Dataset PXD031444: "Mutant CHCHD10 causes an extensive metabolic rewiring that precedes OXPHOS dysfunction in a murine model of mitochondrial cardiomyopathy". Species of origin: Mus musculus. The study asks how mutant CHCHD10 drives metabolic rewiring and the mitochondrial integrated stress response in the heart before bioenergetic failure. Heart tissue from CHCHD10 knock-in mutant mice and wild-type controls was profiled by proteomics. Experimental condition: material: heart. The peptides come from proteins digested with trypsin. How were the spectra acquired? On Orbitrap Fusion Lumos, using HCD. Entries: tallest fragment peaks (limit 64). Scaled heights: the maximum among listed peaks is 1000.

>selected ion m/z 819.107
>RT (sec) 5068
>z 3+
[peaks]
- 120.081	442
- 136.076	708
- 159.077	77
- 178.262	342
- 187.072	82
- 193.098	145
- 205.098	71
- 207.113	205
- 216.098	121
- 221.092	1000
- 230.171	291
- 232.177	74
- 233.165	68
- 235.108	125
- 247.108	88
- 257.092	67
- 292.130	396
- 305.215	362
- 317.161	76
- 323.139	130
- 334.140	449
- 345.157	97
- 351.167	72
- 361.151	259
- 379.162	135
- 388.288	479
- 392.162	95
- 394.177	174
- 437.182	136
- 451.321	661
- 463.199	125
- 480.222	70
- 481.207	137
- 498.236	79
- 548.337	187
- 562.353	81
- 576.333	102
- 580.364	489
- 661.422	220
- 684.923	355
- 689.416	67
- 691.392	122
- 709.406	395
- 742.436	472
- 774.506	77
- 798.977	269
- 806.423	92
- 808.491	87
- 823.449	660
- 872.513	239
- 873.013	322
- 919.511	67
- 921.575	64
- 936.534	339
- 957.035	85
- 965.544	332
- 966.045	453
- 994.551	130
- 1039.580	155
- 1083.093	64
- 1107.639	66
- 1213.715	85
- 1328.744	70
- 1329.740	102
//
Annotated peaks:
* 451.321 = y1 +K(+304.21)
* 580.364 = y2 +E
* 709.406 = y3 +E
* 823.449 = y4 +N
* 936.534 = y5 +L
* 684.923 = y6²⁺ +K(+304.21)
* 742.436 = y7²⁺ +D
* 798.977 = y8²⁺ +I
* 872.513 = y9²⁺ +F
* 965.544 = y11²⁺ +GE
* 221.092 = b2 +YG
* 292.130 = b3 +A
* 379.162 = b4 +S
* 562.353 = y2-H2O
* 691.392 = y3-H2O
* 806.423 = y4-NH3
* 919.511 = y5-NH3
* 957.035 = y11-NH3²⁺
* 361.151 = b4-H2O
* 193.098 = a2
* 351.167 = a4
* 159.077 = AS internal
* 187.072 = GE internal
* 205.098 = FG internal
* 207.113 = SF-CO internal
* 216.098 = GAS internal
* 235.108 = SF internal
* 334.140 = FGE internal
* 481.207 = FGEF internal
* 548.337 = DK(+304.21) internal
* 661.422 = IDK(+304.21) internal
* 774.506 = IDK(+304.21)L internal
* 808.491 = FIDK(+304.21) internal
* 120.081 = imm(F)
* 136.076 = imm(Y)
* 305.215 = cleaved tag
* 873.013 = y9²⁺ 13C
* 966.045 = y11²⁺ 13C
Candidate sequences:
1) YGASFGEFIDK(+304.21)LNEEK(+304.21), 99%
Modified residues: a TMTpro tag on K11 and a TMTpro tag on K16; Elemental formula: C100[13C]14H173N21[15N]4O34; Calculated monoisotopic mass: 2454.2928 Da; Backbone bonds with an ion: 13 of 15; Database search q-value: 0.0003; Source protein: ATP synthase peripheral stalk subunit b, mitochondrial (Atp5pb, Q9CQQ7); Location: 116-131; Precursor neutral mass: 2454.299 Da; Order not shown by the fragments: Y1-G2, G6-E7